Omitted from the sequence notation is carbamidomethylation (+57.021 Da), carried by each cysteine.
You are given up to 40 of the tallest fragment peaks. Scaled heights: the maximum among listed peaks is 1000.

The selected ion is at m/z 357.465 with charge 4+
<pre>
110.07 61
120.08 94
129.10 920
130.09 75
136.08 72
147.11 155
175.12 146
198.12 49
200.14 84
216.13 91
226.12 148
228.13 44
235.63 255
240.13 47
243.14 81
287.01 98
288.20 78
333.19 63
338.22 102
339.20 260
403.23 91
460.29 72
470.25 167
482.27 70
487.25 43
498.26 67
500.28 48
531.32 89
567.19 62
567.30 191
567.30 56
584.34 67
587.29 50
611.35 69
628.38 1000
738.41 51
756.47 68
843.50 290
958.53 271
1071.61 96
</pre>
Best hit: KNILDSKPAANKK
Assignment confidence: 99%
Molecular formula: C62H111N19O19; Calculated mass: 1425.8304 Da; Bond coverage: 9 of 12; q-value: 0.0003; Protein: Coronin-1C (Coro1c, Q9WUM4); Position in protein: 407-419; Neutral mass: 1425.831 Da; Order taken from the database: K1-N2, A10-K12
Fragment annotation: [(628.38, "y6"), (129.10, "y1-H2O"), (843.50, "y8"), (958.53, "y9"), (339.20, "b3-NH3"), (147.11, "y1"), (226.12, "b2-NH3"), (338.22, "b3-H2O"), (1071.61, "y10"), (216.13, "int(SK)"), (531.32, "y5"), (200.14, "int(NI-CO)"), (243.14, "b2"), (130.09, "y1-NH3"), (460.29, "y4"), (482.27, "int(PAANK)"), (611.35, "y6-NH3"), (756.47, "y7"), (584.34, "b5"), (198.12, "int(SK-H2O)"), (240.13, "int(PAA)"), (228.13, "int(NI)")]

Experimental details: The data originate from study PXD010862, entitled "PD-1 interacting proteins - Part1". Source species: Mus musculus. Sample details: material: CD4+ effector T cells; extract: Strep-Tactin affinity purification of PD-1 complexes. The peptides result from digestion with trypsin. Data were collected on Orbitrap Fusion Lumos. Processing: isotope clusters collapsed and converted to charge 1; other peaks left as measured.